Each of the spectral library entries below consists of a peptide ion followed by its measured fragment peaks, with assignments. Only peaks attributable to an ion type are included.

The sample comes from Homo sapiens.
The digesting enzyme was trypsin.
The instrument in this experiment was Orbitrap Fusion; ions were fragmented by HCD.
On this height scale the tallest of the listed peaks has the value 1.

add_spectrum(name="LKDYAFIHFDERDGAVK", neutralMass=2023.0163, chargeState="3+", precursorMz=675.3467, ms2={110.071: (0.109, "immonium H"), 120.080: (0.220, "immonium F"), 129.101: (1.000, "y1-H2O"), 130.085: (0.070, "y1-NH3"), 136.075: (0.107, "immonium Y"), 147.112: (0.127, "y1"), 242.186: (0.106, "b2"), 350.134: (0.182, "internal DYA"), 357.213: (0.076, "b3"), 374.240: (0.098, "y4"), 387.709: (0.103, "y7++"), 472.240: (0.066, "y5-NH3"), 497.204: (0.069, "internal DYAF"), 587.286: (0.142, "y10++"), 637.652: (0.177, "y16+++"), 637.985: (0.248, "y16+++ 13C"), 643.828: (0.088, "y11++"), 717.361: (0.125, "y12++"), 752.880: (0.092, "y13++"), 753.383: (0.132, "y13++ 13C"), 774.405: (0.105, "y7"), 882.923: (0.070, "y15-H2O++"), 889.445: (0.088, "y8"), 891.927: (0.632, "y15++"), 892.428: (0.829, "y15++ 13C"), 955.970: (0.068, "y16++"), 956.472: (0.097, "y16++ 13C"), 1036.508: (0.123, "y9"), 1173.565: (0.159, "y10")})
Chance of being right: 0.99

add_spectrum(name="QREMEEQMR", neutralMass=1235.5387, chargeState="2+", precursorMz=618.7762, ms2={112.086: (0.032, "immonium R-NH3"), 175.117: (0.205, "y1"), 268.139: (0.062, "b2-NH3"), 434.220: (0.085, "y3"), 609.772: (0.818, "precursor-H2O++"), 610.271: (1.000, "precursor-NH3++"), 674.284: (0.077, "b5"), 803.335: (0.068, "b6"), 823.345: (0.055, "y6"), 913.376: (0.054, "b7-H2O"), 931.404: (0.084, "b7"), 952.382: (0.090, "y7")})
Chance of being right: 0.99